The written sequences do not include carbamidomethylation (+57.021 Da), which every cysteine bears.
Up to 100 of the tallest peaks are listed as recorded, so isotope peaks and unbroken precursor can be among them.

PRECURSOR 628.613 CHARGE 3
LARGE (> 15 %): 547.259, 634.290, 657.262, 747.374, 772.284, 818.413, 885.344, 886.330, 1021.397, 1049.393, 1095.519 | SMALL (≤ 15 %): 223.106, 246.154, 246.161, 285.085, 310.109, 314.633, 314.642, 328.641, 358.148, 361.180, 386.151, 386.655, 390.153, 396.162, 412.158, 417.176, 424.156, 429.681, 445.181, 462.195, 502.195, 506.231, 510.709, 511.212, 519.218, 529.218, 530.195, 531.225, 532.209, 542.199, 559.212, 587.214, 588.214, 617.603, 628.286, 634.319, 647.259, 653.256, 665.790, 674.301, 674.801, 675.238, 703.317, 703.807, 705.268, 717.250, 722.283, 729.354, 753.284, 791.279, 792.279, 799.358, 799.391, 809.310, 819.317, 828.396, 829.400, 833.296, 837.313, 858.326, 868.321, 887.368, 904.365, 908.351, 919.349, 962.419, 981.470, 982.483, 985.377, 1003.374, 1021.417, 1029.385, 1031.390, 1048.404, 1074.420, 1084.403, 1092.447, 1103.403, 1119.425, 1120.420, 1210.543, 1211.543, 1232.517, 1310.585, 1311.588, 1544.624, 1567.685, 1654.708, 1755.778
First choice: QTSYGHDNYALSWDAR 99%
Calculated monoisotopic mass: 1882.8234 Da; Source protein: Uncharacterized LOC116054692 (LOC116054692, A0A8C9Y2M6); Protein positions: 350-365; Measured neutral mass: 1882.817 Da
Matched peaks: y2 (246.154) | b6-18^2+ (328.641) | internal YGH (358.148) | y3 (361.180) | b7-18^2+ (386.151) | internal GHDN (424.156) | internal SYGH (445.181) | b4-18 (462.195) | b5-18 (519.218) | internal HDNY (530.195) | y4 (547.259) | y5 (634.290) | b6-17 (657.262) | y11-17^2+ (665.790) | y11^2+ (674.301) | y11^2+ isotope (674.801) | y6-18 (729.354) | y6 (747.374) | b7-17 (772.284) | y7 (818.413) | b8-18 (885.344) | b8-17 (886.330) | y8 (981.470) | b9-18 (1048.404) | b9-17 (1049.393) | y9 (1095.519) | y10 (1210.543) | y10 isotope (1211.543) | b11-18 (1232.517) | y13 (1567.685) | y14 (1654.708) | y15 (1755.778)

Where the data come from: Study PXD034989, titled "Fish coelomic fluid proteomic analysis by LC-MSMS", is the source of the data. The proteins had been digested by trypsin. Mass spectrometer: timsTOF Pro.